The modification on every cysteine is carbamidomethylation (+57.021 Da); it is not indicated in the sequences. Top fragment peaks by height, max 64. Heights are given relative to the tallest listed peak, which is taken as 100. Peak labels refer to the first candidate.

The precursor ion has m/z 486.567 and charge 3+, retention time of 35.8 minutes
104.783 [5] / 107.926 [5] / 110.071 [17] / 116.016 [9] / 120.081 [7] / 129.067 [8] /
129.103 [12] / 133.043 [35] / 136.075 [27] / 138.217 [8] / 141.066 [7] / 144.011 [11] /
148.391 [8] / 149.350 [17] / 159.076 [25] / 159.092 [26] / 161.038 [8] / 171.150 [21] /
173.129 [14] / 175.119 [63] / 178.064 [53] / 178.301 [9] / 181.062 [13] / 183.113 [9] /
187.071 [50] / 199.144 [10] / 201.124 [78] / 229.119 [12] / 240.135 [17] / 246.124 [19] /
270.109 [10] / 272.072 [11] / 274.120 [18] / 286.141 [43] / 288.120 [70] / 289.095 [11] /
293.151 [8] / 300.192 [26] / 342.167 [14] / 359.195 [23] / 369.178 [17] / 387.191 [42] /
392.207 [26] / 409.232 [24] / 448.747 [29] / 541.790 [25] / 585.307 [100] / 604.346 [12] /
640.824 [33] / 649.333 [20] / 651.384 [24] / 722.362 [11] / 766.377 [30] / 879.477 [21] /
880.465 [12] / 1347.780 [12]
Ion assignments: y1 +R 175.12; y3 +PH 409.23; y6++ +SMR 392.21; y7++ +L 448.75; y8++ +W 541.79; y9++ +S 585.31; y10++ +Q 649.33; b2 +CQ 289.10; y6-NH3 766.38; y10-NH3++ 640.82; b2-NH3 272.07; a1 133.04; H immonium 110.07; W immonium 159.09
Best candidate: CQSWLSMRPHR
Confidence: firm
Modifications: only the fixed ones
Calculated mass: 1456.6816 Da
Intensity explained: 35%
Cleavages seen: 7 of 10
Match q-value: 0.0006
Protein: Plasminogen (PLG, A0A6J2DWR4)
Location: 400-410
Stretches of unproven order: S6-R8, P9-H10

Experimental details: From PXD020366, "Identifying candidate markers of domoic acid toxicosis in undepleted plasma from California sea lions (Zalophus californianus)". Sample from Zalophus californianus. Conditions of this sample: material: plasma, undepleted. The peptides come from proteins digested with trypsin. For these measurements the instrument was Orbitrap Fusion Lumos.